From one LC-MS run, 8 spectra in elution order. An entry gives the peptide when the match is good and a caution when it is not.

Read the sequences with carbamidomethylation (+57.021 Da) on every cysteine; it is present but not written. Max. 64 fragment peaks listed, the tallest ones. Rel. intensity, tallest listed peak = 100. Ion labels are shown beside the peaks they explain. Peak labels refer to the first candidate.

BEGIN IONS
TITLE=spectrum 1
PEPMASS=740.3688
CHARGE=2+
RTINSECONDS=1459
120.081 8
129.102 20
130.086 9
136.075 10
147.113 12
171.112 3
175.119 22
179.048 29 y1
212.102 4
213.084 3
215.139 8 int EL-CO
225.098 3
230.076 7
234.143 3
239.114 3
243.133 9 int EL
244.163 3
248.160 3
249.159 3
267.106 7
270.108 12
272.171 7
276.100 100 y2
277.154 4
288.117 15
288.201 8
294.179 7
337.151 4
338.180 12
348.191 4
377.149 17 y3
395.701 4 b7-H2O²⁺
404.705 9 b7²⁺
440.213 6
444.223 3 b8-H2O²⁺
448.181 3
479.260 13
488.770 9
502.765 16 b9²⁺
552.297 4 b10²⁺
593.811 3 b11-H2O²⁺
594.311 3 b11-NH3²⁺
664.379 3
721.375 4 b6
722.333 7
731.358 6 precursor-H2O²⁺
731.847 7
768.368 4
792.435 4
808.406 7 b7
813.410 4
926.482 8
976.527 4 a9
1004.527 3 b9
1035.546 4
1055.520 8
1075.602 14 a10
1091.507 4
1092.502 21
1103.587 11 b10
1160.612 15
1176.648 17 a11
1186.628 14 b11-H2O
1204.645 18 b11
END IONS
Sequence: RELHGQSPVVTPC - 99%
PTMs: only the fixed ones
Monoisotopic mass: 1478.7300 Da
Peptide ends: one end was not made by the enzyme

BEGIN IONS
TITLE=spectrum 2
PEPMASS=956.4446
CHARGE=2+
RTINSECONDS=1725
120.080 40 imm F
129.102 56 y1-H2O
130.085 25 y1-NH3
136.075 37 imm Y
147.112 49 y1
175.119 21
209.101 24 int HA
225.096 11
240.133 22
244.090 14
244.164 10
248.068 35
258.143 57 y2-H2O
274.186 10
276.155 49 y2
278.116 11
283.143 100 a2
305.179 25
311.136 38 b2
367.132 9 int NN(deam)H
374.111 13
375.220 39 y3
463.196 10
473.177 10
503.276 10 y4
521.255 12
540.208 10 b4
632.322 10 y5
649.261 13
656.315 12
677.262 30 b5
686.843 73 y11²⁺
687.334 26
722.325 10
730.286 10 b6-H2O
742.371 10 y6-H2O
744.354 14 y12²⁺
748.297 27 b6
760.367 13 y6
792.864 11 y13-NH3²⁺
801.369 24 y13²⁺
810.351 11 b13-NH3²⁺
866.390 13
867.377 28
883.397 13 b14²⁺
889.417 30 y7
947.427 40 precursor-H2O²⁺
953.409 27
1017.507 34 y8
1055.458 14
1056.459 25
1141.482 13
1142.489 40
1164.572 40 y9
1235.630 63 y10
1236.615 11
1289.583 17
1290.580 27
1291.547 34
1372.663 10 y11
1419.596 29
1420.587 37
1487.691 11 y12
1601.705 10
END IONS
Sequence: FYNN(deam)HAFKEQEQVEK - 95%
PTMs: deamidation on N4
Monoisotopic mass: 1910.8799 Da

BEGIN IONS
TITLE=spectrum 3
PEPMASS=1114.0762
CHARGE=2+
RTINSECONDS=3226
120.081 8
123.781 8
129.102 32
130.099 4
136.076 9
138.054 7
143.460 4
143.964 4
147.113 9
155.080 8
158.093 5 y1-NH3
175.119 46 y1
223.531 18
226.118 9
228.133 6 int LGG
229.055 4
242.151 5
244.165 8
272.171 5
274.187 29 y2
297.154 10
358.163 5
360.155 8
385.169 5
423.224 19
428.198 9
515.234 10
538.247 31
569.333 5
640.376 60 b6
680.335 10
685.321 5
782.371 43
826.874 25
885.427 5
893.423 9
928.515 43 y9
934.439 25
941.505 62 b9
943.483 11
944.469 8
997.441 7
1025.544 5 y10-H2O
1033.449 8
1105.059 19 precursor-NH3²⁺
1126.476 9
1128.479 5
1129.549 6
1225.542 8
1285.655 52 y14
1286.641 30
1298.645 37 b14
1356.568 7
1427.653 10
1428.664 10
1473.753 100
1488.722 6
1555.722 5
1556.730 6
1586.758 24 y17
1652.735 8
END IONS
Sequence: RVVLGDSVDGGGADQLGGVAEVR picked at isotope +1 - 60% / something else - 40%

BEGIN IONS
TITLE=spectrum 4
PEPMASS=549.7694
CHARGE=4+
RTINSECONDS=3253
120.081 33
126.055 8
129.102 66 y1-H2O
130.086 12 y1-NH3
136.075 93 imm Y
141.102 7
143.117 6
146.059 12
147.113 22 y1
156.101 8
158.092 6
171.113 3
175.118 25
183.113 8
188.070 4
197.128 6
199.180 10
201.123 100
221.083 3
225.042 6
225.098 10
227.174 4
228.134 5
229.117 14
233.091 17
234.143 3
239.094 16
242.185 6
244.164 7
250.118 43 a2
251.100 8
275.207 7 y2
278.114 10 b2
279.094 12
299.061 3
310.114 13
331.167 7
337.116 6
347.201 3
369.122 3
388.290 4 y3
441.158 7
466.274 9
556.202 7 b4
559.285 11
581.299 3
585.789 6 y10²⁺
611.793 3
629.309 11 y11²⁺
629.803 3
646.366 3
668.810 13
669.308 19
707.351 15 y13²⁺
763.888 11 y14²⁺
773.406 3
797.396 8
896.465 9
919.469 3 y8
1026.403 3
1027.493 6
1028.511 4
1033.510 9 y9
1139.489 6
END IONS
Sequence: NYYDILGVSHNASDEELKK picked at isotope +1 - 99%
PTMs: none
Monoisotopic mass: 2194.0542 Da

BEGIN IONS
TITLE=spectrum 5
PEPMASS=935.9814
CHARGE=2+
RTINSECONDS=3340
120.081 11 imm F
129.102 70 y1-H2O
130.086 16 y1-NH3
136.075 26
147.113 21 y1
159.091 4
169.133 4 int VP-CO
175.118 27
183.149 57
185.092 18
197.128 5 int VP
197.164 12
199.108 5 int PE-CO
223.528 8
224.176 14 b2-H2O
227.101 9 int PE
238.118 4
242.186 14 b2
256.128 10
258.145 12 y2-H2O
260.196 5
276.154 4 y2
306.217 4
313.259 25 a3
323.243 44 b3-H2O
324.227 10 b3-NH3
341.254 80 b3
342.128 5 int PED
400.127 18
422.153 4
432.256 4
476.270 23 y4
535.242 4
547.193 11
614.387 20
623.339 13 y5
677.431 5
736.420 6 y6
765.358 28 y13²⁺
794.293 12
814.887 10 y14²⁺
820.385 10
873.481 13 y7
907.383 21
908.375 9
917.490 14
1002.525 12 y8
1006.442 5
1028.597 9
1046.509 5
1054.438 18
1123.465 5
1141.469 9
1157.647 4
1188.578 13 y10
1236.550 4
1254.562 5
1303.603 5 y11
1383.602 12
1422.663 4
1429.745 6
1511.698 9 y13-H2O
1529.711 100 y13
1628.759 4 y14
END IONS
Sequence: KLVPEDADEHLFSLEK picked at isotope +1 - 99%
PTMs: none
Monoisotopic mass: 1868.9520 Da

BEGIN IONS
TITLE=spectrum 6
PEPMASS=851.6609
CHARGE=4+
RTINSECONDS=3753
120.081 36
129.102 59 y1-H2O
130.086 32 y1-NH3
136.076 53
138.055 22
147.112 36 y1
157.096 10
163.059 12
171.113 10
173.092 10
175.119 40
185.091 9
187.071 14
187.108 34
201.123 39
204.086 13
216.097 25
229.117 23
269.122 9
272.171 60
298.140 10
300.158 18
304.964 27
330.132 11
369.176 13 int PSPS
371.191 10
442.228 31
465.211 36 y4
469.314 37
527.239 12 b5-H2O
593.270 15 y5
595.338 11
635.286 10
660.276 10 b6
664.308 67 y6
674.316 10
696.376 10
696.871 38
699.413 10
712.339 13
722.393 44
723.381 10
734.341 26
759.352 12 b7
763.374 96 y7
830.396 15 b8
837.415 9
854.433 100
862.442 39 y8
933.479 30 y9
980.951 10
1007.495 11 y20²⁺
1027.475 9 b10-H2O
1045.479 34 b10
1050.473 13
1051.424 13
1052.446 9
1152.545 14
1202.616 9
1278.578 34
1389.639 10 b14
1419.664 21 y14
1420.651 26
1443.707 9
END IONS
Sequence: EKTDADVASQVSSAPSPSLLGEDGQAVVAQCASK picked at isotope +1 - 90%
PTMs: only the fixed ones
Monoisotopic mass: 3401.6257 Da

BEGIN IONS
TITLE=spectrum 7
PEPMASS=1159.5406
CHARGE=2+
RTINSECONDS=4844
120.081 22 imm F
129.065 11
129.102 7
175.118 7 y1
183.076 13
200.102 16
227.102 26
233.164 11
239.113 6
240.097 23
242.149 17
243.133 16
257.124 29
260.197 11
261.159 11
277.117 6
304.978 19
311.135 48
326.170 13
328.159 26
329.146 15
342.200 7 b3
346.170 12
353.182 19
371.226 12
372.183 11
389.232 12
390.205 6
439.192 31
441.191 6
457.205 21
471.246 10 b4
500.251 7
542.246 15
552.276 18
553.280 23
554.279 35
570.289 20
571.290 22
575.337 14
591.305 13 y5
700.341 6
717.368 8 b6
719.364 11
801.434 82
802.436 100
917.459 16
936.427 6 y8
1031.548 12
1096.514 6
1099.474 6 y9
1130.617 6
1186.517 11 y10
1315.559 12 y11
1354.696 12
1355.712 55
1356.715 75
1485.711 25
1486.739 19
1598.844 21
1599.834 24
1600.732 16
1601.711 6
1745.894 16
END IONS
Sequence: VIEEFVN(deam)GLESYTEDSESLR picked at isotope +1 - 80% / VIEEFVNGLESYTEDSESLR picked at isotope +2 - 10%
The extra dalton could be deamidation or an isotope peak.

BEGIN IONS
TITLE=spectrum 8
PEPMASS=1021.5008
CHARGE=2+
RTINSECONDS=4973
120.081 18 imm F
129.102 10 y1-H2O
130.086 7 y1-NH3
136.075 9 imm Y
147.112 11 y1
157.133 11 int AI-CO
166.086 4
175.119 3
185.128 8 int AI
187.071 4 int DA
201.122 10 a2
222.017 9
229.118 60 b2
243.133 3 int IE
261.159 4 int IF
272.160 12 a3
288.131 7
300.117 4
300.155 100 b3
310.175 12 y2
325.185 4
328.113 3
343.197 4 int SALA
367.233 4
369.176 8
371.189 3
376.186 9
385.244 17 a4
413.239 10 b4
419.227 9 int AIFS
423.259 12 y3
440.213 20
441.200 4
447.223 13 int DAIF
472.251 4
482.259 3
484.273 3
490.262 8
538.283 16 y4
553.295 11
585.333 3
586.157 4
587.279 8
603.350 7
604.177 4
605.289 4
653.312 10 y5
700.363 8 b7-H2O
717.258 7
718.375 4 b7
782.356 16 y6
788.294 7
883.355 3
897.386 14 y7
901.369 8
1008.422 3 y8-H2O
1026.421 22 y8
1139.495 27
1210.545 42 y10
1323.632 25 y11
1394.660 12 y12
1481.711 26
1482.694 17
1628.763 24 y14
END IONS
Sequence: LDAIFSALAIEDEDDLYK picked at isotope +1 - 99%
PTMs: none
Monoisotopic mass: 2039.9939 Da

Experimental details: The analysed material came from Mus musculus. Proteomic profiling of mouse male germ cells isolated at nine sub-stages of spermatogenesis, from spermatogonia through meiosis to round spermatids. Each sample's peptides were split into five high-pH fractions and each fraction was analysed three times. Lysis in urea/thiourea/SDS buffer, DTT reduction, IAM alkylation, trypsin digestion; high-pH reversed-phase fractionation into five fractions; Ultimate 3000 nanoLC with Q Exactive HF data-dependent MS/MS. The sample: material: male germ cells; time: round spermatids; fraction: fraction 1. Enzyme used for proteolysis: trypsin. The peptide ions were fragmented by HCD; the mass spectrometer was Q Exactive HF.